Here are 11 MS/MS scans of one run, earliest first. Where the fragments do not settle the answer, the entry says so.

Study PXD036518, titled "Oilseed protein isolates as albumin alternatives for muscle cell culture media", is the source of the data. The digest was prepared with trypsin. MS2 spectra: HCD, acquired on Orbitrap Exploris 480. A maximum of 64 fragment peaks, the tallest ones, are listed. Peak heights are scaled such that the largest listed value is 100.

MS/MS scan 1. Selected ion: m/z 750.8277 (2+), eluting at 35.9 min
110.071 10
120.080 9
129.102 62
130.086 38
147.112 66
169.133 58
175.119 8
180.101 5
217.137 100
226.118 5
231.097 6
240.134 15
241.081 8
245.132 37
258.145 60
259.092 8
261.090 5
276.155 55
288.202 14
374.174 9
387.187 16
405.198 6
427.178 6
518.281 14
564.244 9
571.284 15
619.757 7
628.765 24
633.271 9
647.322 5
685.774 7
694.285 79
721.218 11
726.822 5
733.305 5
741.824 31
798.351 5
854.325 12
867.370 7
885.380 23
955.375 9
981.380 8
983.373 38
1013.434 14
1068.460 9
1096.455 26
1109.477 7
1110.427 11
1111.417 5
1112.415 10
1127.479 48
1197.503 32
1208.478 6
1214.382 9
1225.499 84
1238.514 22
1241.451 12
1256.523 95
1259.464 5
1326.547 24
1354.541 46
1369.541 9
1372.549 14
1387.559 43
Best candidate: IMENQSEELEEK, carrying a sodium ion in place of a proton (+21.982 Da) at an undetermined site [90%]
Ion assignments:
| m/z | ion |
|---|---|
| 217.137 | a2 |
| 1256.523 | y10 |
| 1225.499 | b10 |
| 694.285 | y11^2+ |
| 147.112 | y1 |
| 129.102 | y1-H2O |
| 258.145 | y2-H2O |
| 276.155 | y2 |
| 1127.479 | y9 |
| 1354.541 | b11 |
| 1387.559 | y11 |
| 130.086 | y1-NH3 |
| 983.373 | b8 |
| 245.132 | b2 |
| 1197.503 | a10 |
| 741.824 | precursor-H2O^2+ |
| 1096.455 | b9 |
| 628.765 | y10^2+ |
| 1326.547 | a11 |
| 885.380 | y7 |
| 1238.514 | y10-H2O |
| 387.187 | y3-H2O |
| 518.281 | y4 |
| 1013.434 | y8 |
| 854.325 | b7 |
| 1369.541 | y11-H2O |
| 374.174 | b3 |
| 1068.460 | a9 |
| 564.244 | y9^2+ |
| 955.375 | a8 |
| 241.081 | int(EE-H2O) |
| 259.092 | int(EE) |
| 685.774 | y11-NH3^2+ |
| 1109.477 | y9-H2O |
| 619.757 | y10-H2O^2+ |
| 867.370 | y7-H2O |
| 1208.478 | b10-NH3 |
| 405.198 | y3 |
| 231.097 | int(EE-CO) |
| 647.322 | y5 |
| 261.090 | int(ME) |
| 798.351 | y6 |

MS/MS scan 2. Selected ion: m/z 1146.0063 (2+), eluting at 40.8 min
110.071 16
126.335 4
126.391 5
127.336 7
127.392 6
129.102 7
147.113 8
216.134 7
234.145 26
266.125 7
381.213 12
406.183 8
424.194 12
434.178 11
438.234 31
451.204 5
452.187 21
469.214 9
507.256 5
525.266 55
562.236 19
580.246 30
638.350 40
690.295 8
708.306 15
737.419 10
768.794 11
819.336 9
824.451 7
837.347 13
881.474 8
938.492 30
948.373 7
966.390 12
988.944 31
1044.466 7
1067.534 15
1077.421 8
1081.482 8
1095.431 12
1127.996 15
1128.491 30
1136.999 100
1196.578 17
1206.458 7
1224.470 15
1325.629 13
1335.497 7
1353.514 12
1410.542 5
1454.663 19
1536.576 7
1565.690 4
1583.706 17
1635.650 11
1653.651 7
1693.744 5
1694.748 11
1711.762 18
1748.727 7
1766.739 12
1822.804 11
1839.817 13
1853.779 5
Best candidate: Q[Deamidated]GQHQQEEEEEGGSVLSGFSK [99%]
Source protein: Glycinin G4 (GY4, P02858)
Ion assignments:
| m/z | ion |
|---|---|
| 1136.999 | precursor-H2O^2+ |
| 525.266 | y5 |
| 638.350 | y6 |
| 438.234 | y4 |
| 988.944 | y18^2+ |
| 580.246 | b5 |
| 938.492 | y10 |
| 234.145 | y2 |
| 452.187 | b4 |
| 1454.663 | y14 |
| 562.236 | b5-H2O |
| 1711.762 | y16 |
| 1196.578 | y12 |
| 1583.706 | y15 |
| 110.071 | immonium H |
| 1067.534 | y11 |
| 1224.470 | b10 |
| 708.306 | b6 |
| 1325.629 | y13 |
| 837.347 | b7 |
| 1839.817 | y17 |
| 1766.739 | b16 |
| 1353.514 | b11 |
| 1095.431 | b9 |
| 424.194 | a4 |
| 381.213 | y3 |
| 966.390 | b8 |
| 1694.748 | y16-NH3 |
| 1635.650 | b15-H2O |
| 434.178 | b4-H2O |
| 1822.804 | y17-NH3 |
| 768.794 | b14-H2O^2+ |
| 737.419 | y7 |
| 819.336 | b7-H2O |
| 1077.421 | b9-H2O |
| 1081.482 | y20^2+ |
| 690.295 | b6-H2O |
| 147.113 | y1 |
| 881.474 | y9 |
| 266.125 | int(QH) |
| 948.373 | b8-H2O |
| 216.134 | y2-H2O |
| 1206.458 | b10-H2O |
| 1044.466 | y19-NH3^2+ |
| 129.102 | y1-H2O |
| 1748.727 | b16-H2O |
| 1653.651 | b15 |
| 1536.576 | b14-H2O |
| 1335.497 | b11-H2O |
| 824.451 | y8 |
| 451.204 | int(GQHQ) |
| 1410.542 | b12 |
| 507.256 | y5-H2O |
| 1853.779 | b17 |
| 1693.744 | y16-H2O |
| 1565.690 | y15-H2O |

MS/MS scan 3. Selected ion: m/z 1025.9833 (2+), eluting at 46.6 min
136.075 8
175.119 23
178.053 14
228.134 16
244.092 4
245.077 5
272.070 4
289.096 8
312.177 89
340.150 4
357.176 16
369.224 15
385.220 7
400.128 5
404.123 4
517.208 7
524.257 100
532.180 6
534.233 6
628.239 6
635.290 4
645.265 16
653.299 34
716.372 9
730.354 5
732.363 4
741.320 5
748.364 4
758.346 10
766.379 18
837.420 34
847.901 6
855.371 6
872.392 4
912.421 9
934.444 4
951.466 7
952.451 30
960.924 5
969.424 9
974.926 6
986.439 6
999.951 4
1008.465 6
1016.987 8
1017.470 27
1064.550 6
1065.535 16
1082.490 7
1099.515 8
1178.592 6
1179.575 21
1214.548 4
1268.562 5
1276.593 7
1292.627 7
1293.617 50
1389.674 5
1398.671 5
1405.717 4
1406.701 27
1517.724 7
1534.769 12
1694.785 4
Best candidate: LNEC[Carbamidomethyl]QLNNLN[Deamidated]ALEPDHR [98%]
Source protein: Glycinin G4 (GY4, P02858)
Ion assignments:
| m/z | ion |
|---|---|
| 524.257 | y4 |
| 312.177 | y2 |
| 1293.617 | y11 |
| 653.299 | y5 |
| 837.420 | y7 |
| 952.451 | y8 |
| 1017.470 | precursor-NH3^2+ |
| 1406.701 | y12 |
| 175.119 | y1 |
| 1179.575 | y10 |
| 766.379 | y6 |
| 645.265 | b5 |
| 1065.535 | y9 |
| 228.134 | b2 |
| 357.176 | b3 |
| 1534.769 | y13 |
| 758.346 | b6 |
| 912.421 | y15^2+ |
| 1099.515 | b9 |
| 289.096 | int(C[Carbamidomethyl]Q) |
| 1016.987 | precursor-H2O^2+ |
| 1082.490 | b9-NH3 |
| 517.208 | b4 |
| 1517.724 | y13-NH3 |
| 1276.593 | y11-NH3 |
| 855.371 | b7-NH3 |
| 986.439 | b8 |
| 628.239 | b5-NH3 |
| 532.180 | int(NEC[Carbamidomethyl]Q) |
| 847.901 | y14^2+ |
| 1389.674 | y12-NH3 |
| 741.320 | b6-NH3 |
| 730.354 | a6 |
| 1398.671 | b12 |
| 960.924 | y16-NH3^2+ |
| 1268.562 | b11-NH3 |
| 1694.785 | y14 |
| 404.123 | int(NEC[Carbamidomethyl]) |
| 748.364 | y6-H2O |
| 872.392 | b7 |
| 340.150 | b3-NH3 |
| 635.290 | y5-H2O |
| 1214.548 | b10 |
| 934.444 | y8-H2O |
| 244.092 | int(NE) |

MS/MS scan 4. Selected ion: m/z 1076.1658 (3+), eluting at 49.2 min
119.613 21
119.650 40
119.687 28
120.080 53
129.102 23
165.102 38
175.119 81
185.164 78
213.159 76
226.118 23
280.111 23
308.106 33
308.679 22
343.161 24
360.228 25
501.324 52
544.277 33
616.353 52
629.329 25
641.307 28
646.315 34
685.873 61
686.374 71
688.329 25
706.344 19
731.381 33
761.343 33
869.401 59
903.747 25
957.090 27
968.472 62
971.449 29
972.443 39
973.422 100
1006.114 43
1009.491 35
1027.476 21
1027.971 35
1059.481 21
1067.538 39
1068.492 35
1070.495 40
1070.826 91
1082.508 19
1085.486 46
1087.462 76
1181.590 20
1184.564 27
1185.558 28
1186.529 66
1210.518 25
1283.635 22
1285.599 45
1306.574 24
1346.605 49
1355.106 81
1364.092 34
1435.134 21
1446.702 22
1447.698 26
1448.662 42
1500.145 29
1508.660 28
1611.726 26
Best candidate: LVFC[Carbamidomethyl]PQQAEDNKC[Carbamidomethyl]EDIGIQIDDDGIRR with a sodium ion in place of a proton (+21.982 Da) (unlocalised) [40%]
Ion assignments:
| m/z | ion |
|---|---|
| 175.119 | y1 |
| 185.164 | a2 |
| 213.159 | b2 |
| 686.374 | y12^2+ isotope |
| 685.873 | y12^2+ |
| 120.080 | immonium F |
| 616.353 | y5 |
| 501.324 | y4 |
| 731.381 | y6 |
| 544.277 | y9^2+ |
| 1210.518 | b10 |
| 360.228 | b3 |
| 629.329 | y11^2+ |
| 308.679 | y5^2+ |

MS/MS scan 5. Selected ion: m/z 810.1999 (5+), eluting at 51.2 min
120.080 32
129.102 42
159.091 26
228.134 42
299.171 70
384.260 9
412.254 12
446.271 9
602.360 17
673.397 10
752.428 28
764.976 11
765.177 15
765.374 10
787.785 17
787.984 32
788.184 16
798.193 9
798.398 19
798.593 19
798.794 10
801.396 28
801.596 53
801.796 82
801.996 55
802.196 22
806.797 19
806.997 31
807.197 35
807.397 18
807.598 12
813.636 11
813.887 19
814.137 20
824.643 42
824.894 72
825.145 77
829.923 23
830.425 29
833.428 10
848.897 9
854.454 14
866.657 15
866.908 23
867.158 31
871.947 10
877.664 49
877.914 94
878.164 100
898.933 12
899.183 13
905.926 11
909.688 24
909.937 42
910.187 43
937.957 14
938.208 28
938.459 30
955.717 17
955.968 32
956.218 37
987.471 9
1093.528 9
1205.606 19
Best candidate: LNALKPDNRIESEGGLIETWNPNNKPFQC[Carbamidomethyl]AGVALSR with a calcium ion in place of two protons (+37.947 Da); the site is not settled [40%]
Ion assignments:
| m/z | ion |
|---|---|
| 299.171 | b3 |
| 228.134 | b2 |
| 807.197 | precursor-NH3^5+ 2nd isotope |
| 120.080 | immonium F |
| 806.997 | precursor-NH3^5+ isotope |
| 830.425 | y15^2+ isotope |
| 752.428 | b7 |
| 159.091 | immonium W |
| 829.923 | y15^2+ |
| 1205.606 | y11 |
| 806.797 | precursor-NH3^5+ |
| 807.397 | precursor-NH3^5+ 3rd isotope |
| 602.360 | y6 |
| 854.454 | b16^2+ |
| 412.254 | b4 |
| 833.428 | y8 |
| 673.397 | y7 |
| 446.271 | y4 |
| 384.260 | a4 |

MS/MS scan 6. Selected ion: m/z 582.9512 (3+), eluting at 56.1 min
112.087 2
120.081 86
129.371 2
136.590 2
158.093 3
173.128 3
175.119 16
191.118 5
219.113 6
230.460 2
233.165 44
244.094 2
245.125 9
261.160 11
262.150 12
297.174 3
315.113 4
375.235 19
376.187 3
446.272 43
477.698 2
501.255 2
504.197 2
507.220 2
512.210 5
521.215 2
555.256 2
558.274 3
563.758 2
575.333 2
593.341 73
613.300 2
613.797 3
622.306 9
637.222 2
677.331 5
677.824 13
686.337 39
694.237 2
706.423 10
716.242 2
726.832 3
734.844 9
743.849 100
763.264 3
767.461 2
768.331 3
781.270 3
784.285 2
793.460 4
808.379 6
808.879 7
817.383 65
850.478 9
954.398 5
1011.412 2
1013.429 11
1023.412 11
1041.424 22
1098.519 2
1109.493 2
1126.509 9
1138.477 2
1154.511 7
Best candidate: LFDQQNEGSIFAISR with a sodium ion in place of a proton (+21.982 Da) (unlocalised) [90%]
Source protein: Cupin type-1 domain-containing protein (LOC100787186, I1L860)
Ion assignments:
| m/z | ion |
|---|---|
| 743.849 | y13^2+ |
| 120.081 | immonium F |
| 593.341 | y5 |
| 817.383 | y14^2+ |
| 233.165 | a2 |
| 446.272 | y4 |
| 686.337 | y12^2+ |
| 1041.424 | b9 |
| 375.235 | y3 |
| 175.119 | y1 |
| 677.824 | y12-NH3^2+ |
| 262.150 | y2 |
| 1023.412 | b9-H2O |
| 1013.429 | a9 |
| 261.160 | b2 |
| 706.423 | y6 |
| 734.844 | y13-H2O^2+ |
| 622.306 | y11^2+ |
| 1126.509 | a10 |
| 245.125 | y2-NH3 |
| 850.478 | y8 |
| 1154.511 | b10 |
| 808.879 | y14-H2O^2+ isotope |
| 219.113 | int(FA) |
| 808.379 | y14-H2O^2+ |
| 954.398 | b8 |
| 677.331 | y12-H2O^2+ |
| 191.118 | int(FA-CO) |
| 793.460 | y7 |
| 297.174 | y5^2+ |
| 613.797 | y11-NH3^2+ |
| 376.187 | b3 |
| 558.274 | y10^2+ |
| 158.093 | y1-NH3 |
| 244.094 | int(DQ) |
| 613.300 | y11-H2O^2+ |
| 575.333 | y5-H2O |
| 1098.519 | y10-NH3 |
| 112.087 | immonium R-NH3 |
| 501.255 | y9^2+ |

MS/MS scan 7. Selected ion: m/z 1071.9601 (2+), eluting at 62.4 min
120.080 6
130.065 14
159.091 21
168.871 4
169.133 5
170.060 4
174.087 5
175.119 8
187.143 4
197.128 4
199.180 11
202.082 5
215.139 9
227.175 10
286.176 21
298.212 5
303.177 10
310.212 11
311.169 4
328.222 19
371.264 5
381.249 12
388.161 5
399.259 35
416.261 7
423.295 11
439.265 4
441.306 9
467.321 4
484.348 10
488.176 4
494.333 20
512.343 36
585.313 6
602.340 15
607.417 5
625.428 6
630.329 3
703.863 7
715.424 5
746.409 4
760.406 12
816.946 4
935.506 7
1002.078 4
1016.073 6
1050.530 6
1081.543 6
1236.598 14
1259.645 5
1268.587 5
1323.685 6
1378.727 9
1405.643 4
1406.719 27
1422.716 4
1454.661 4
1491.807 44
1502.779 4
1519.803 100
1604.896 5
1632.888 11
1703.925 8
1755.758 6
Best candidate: NSWGEDW[Dioxidation]GEDGYIWIQR [85%]
Source protein: Maturing seed protein (P34, O64458)
Ion assignments:
| m/z | ion |
|---|---|
| 159.091 | immonium W |
| 602.340 | y4 |
| 1236.598 | y10 |
| 303.177 | y2 |
| 175.119 | y1 |
| 935.506 | y7 |
| 416.261 | y3 |
| 585.313 | y4-NH3 |
| 1050.530 | y8 |
| 1755.758 | y14 |
| 388.161 | b3 |
| 202.082 | b2 |
| 715.424 | y5 |
| 174.087 | a2 |
| 1454.661 | y11 |

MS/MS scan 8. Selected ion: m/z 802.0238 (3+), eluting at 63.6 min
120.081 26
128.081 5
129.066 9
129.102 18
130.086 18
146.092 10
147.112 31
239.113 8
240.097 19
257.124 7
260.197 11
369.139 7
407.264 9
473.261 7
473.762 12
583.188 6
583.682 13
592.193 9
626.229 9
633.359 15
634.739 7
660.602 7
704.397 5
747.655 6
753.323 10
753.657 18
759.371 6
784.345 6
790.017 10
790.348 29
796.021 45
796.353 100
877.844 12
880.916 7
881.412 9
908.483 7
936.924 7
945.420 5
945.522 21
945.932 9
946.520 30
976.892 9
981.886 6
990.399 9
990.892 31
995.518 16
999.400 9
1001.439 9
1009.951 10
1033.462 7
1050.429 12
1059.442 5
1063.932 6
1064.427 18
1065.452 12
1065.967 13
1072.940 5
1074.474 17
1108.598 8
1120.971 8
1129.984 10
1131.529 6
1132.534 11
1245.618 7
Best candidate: QQEEENEGSNILSGFAPEFLK with a calcium ion in place of two protons (+37.947 Da) (unlocalised) [90%]
Source protein: Glycinin G2 (GY2, P04405)
Ion assignments:
| m/z | ion |
|---|---|
| 796.353 | precursor-NH3^3+ |
| 796.021 | precursor-H2O^3+ |
| 147.112 | y1 |
| 120.081 | immonium F |
| 240.097 | b2-NH3 |
| 129.102 | y1-H2O |
| 130.086 | y1-NH3 |
| 1074.474 | y19^2+ |
| 995.518 | y9 |
| 633.359 | y5 |
| 1065.967 | y19-NH3^2+ |
| 260.197 | y2 |
| 1129.984 | y20-NH3^2+ |
| 1009.951 | y18^2+ |
| 407.264 | y3 |
| 881.412 | y16^2+ isotope |
| 1001.439 | y18-NH3^2+ |
| 239.113 | b2-H2O |
| 1108.598 | y10 |
| 257.124 | b2 |
| 936.924 | y17-NH3^2+ |
| 908.483 | y8 |
| 880.916 | y16^2+ |
| 369.139 | b3-NH3 |
| 704.397 | y6 |

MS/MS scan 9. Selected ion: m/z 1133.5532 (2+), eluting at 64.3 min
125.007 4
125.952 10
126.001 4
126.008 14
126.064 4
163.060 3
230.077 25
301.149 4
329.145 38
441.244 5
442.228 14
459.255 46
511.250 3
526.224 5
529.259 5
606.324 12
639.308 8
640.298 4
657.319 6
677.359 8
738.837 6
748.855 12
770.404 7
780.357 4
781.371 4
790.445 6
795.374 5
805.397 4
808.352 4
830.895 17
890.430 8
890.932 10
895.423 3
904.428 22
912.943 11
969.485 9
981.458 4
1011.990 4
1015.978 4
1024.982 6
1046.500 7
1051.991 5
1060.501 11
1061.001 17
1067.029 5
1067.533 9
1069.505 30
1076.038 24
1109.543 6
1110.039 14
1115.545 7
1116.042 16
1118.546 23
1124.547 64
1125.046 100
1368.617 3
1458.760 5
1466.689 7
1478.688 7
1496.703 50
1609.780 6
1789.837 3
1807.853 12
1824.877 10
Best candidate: DNVISQIPSQVQELAFPGSAK + a calcium ion in place of two protons (+37.947 Da) (site open) [90%]
Ion assignments:
| m/z | ion |
|---|---|
| 1125.046 | precursor-NH3^2+ |
| 1124.547 | precursor-H2O^2+ |
| 1496.703 | y14 |
| 459.255 | y5 |
| 329.145 | b3 |
| 230.077 | b2 |
| 1076.038 | y20^2+ |
| 904.428 | y17-NH3^2+ |
| 442.228 | b4 |
| 606.324 | y6 |
| 1807.853 | b16 |
| 748.855 | y14^2+ |
| 912.943 | y17^2+ |
| 1824.877 | y17 |
| 1067.533 | y20-NH3^2+ |
| 969.485 | y18^2+ |
| 677.359 | y7 |
| 639.308 | b6-H2O |
| 1478.688 | y14-H2O |
| 770.404 | b7 |
| 657.319 | b6 |
| 1609.780 | y15 |
| 790.445 | y8 |
| 1067.029 | y20-H2O^2+ |
| 529.259 | b5 |
| 441.244 | y5-H2O |
| 805.397 | y15^2+ |
| 301.149 | a3 |
| 640.298 | b6-NH3 |
| 1789.837 | b16-H2O |
| 511.250 | b5-H2O |

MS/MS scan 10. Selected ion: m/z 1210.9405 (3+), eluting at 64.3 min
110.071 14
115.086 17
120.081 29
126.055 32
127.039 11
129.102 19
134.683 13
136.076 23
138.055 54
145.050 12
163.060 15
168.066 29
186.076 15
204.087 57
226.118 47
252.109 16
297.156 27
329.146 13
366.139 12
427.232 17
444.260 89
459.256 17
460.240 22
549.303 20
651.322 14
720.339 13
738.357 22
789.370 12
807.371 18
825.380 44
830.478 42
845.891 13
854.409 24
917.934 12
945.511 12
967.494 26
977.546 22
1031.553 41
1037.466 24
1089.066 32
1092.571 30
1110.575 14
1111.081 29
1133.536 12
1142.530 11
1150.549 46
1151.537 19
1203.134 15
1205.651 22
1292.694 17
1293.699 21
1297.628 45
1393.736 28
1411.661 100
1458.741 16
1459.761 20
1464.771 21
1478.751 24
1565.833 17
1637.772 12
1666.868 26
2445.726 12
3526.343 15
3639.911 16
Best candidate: HNIGQTSSPDIFNPQAGSITTATSLDFPALSW[Oxidation]LK [70%]
Ion assignments:
| m/z | ion |
|---|---|
| 1411.661 | b13 |
| 444.260 | y3-H2O |
| 226.118 | int(PQ) |
| 1150.549 | b11 |
| 1297.628 | b12 |
| 825.380 | b8 |
| 830.478 | y7 |
| 1092.571 | y9 |
| 1111.081 | y21^2+ isotope |
| 120.081 | immonium F |
| 1393.736 | y12 |
| 297.156 | int(PQA) |
| 1666.868 | y15 |
| 854.409 | b16^2+ |
| 1037.466 | b10 |
| 1205.651 | y10 |
| 738.357 | b7 |
| 977.546 | y8 |
| 1293.699 | y11 isotope |
| 1464.771 | y13 |
| 549.303 | y4 |
| 129.102 | y1-H2O |
| 807.371 | b8-H2O |
| 1292.694 | y11 |
| 1565.833 | y14 |
| 252.109 | b2 |
| 651.322 | b6 |
| 110.071 | immonium H |
| 1110.575 | y21^2+ |
| 845.891 | b16-NH3^2+ |
| 720.339 | b7-H2O |

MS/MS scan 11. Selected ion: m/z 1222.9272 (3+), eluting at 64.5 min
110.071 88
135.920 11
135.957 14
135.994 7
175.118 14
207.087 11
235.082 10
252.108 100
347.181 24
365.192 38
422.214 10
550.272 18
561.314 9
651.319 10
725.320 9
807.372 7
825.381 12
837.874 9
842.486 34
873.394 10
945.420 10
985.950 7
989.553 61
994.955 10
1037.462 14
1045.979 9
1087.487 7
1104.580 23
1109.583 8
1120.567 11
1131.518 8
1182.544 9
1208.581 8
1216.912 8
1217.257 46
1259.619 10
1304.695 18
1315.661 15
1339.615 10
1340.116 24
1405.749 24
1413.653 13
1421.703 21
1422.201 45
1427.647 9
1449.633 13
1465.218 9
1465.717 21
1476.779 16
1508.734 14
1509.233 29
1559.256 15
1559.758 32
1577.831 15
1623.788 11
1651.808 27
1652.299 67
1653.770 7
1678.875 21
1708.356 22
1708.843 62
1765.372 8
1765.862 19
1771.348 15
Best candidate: none found